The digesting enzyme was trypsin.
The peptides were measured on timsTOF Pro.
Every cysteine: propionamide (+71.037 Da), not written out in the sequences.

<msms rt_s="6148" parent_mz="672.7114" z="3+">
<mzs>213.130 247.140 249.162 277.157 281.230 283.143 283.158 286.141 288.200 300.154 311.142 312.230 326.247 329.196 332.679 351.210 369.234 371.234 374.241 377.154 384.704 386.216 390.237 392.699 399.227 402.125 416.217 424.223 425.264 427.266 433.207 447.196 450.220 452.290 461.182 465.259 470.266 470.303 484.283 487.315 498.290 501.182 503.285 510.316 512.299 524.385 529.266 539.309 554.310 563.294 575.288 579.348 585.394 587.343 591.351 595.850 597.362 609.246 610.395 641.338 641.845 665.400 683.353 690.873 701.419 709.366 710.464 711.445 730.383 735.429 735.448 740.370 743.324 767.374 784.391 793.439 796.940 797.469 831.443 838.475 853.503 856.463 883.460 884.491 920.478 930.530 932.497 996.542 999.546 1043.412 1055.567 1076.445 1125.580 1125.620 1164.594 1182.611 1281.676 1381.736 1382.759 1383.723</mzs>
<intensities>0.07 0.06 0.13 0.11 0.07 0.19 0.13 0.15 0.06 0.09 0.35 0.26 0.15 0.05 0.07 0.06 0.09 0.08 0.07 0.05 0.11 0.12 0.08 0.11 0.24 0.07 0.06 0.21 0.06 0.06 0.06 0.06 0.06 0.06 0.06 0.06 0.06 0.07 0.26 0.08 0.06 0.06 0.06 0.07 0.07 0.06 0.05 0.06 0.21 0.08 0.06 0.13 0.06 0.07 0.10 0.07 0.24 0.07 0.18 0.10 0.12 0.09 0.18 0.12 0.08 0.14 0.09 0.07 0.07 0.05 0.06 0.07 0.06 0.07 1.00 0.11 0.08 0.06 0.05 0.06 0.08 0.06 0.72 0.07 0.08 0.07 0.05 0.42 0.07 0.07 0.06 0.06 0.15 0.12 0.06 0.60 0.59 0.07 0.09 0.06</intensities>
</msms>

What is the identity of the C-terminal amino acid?
That is arginine (R).

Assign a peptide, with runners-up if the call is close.
FYLLVVVGEIVTEEHLR, high

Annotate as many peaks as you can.
mz,ion
283.143,a2
286.141,VGE internal
288.200,y2
300.154,GEI internal
311.142,b2
390.237,YLL internal
392.699,y6++
424.223,b3
425.264,y3
554.310,y4
563.294,y9++
641.338,y11++
683.353,y5
690.873,y12++
735.448,b6
767.374,y6-NH3
784.391,y6
796.940,y14++
853.503,y15++
883.460,y7
996.542,y8
1125.580,y9
1164.594,y10-H2O
1182.611,y10
1281.676,y11

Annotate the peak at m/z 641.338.
You are looking at y11++ at m/z 641.338, which corresponds to the last 11 residues (VGEIVTEEHLR), charge 2+.